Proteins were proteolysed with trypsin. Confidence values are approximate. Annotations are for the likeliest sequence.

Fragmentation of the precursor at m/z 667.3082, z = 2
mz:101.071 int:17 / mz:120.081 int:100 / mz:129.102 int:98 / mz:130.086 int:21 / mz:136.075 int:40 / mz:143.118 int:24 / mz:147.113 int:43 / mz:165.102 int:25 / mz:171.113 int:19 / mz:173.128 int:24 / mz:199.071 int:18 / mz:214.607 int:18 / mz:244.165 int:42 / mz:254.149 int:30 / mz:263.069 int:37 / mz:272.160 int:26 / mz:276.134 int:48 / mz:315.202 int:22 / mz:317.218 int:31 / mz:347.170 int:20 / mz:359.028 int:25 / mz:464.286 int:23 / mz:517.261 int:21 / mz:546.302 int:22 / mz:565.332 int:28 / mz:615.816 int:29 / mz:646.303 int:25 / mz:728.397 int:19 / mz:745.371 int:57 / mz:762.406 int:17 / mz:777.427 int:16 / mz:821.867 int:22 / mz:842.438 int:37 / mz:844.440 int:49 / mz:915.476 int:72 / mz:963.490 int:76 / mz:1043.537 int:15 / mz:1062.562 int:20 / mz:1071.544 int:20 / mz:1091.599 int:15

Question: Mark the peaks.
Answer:
147.113  y1
317.218  y3
464.286  y4
565.332  y5
728.397  y6
842.438  y7
1071.544  y9
263.069  b2
129.102  y1-18
130.086  y1-17
199.071  b2-64
101.071  imm Q
120.081  imm F
136.075  imm Y

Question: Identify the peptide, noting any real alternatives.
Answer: M[+15.9949]DTQNYTFGIK (secure)

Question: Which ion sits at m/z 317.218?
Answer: What appears at m/z 317.218 is y3, namely the last 3 residues (GIK), charge 1+.

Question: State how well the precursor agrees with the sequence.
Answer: With a calculated m/z of 667.3083, the error comes to -0.1 ppm.

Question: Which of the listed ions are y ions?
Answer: y1, y3, y4, y5, y6, y7 and y9.